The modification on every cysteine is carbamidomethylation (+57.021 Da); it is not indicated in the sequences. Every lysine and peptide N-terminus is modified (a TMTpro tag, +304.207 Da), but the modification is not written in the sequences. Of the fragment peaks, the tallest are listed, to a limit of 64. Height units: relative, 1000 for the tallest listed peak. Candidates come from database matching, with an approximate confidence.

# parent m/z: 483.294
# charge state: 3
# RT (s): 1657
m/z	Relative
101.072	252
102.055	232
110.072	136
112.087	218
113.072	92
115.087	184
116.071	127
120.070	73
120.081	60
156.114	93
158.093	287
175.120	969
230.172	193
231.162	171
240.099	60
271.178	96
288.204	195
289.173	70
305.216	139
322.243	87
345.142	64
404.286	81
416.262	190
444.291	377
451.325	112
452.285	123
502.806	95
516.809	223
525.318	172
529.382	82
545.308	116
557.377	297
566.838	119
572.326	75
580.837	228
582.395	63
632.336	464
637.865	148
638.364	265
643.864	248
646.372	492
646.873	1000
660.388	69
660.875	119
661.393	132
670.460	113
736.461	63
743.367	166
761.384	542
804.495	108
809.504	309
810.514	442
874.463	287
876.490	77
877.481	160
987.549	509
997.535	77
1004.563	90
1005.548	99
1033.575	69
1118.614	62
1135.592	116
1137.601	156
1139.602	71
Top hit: RLLESEQLR
Match probability: 99%
Close rivals: none
Theoretical neutral mass: 1446.8479 Da
Intensity explained: 47%
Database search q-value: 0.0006
Protein match: MAP kinase-activating death domain protein (Madd, Q80U28)
Species: Mus musculus
Precursor neutral mass: 1446.860 Da
Residues whose order the peaks leave open: none
Annotated peaks: imm. Q = 101.072, imm. E = 102.055, imm. R-17 = 112.087, y_1-17 = 158.093, y_1 = 175.120, b_1^2 = 231.162, y_2-17 = 271.178, y_2 = 288.204, tag ion = 305.216, int. SEQ = 345.142, y_3 = 416.262, b_5^2 = 452.285, b_6^2 = 516.809, y_4 = 545.308, b_2-17 = 557.377, b_7-17^2 = 572.326, b_7^2 = 580.837, y_5 = 632.336, b_3-17 = 670.460, y_6-18 = 743.367, y_6 = 761.384, y_7 = 874.463, y_8 = 987.549

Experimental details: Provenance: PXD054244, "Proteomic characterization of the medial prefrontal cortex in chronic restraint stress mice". The sample is from Mus musculus. Sample conditions: material: medial prefrontal cortex. The peptides come from proteins digested with trypsin. Analysis was carried out on Orbitrap Fusion Lumos.